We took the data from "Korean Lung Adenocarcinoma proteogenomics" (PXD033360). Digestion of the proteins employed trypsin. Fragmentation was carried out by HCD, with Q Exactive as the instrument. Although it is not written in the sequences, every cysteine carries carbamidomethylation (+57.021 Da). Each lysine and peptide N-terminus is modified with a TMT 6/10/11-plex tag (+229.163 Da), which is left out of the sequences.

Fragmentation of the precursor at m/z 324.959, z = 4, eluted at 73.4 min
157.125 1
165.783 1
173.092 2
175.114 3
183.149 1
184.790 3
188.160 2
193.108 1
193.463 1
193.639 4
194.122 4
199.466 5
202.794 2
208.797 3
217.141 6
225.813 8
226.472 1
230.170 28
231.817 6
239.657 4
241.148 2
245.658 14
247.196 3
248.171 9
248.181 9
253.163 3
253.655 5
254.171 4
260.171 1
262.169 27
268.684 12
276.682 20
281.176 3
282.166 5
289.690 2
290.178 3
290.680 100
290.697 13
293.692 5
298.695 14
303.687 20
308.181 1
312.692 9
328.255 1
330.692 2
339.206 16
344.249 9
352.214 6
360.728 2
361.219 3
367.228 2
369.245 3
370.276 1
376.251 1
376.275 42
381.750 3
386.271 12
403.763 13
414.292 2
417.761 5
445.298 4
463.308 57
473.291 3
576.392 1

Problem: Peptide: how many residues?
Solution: 7 residues long.

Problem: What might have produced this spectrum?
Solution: RHTPLSK
Probability: 99%

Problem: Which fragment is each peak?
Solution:
b2 3+: 175.114
b1 2+: 193.639
b3 3+: 208.797
whole tag: 230.170
b4 3+: 241.148
b2-H2O 2+: 253.163
b2-NH3 2+: 253.655
b2 2+: 262.169
b3-H2O 2+: 303.687
b3 2+: 312.692
b4-H2O 2+: 352.214
b4 2+: 361.219
y1: 376.275
b1: 386.271
b5 2+: 417.761
y2-H2O: 445.298
y2: 463.308
y3: 576.392

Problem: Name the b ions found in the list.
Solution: b1, b2, b3, b4 and b5.

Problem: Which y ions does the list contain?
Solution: y1, y2 and y3.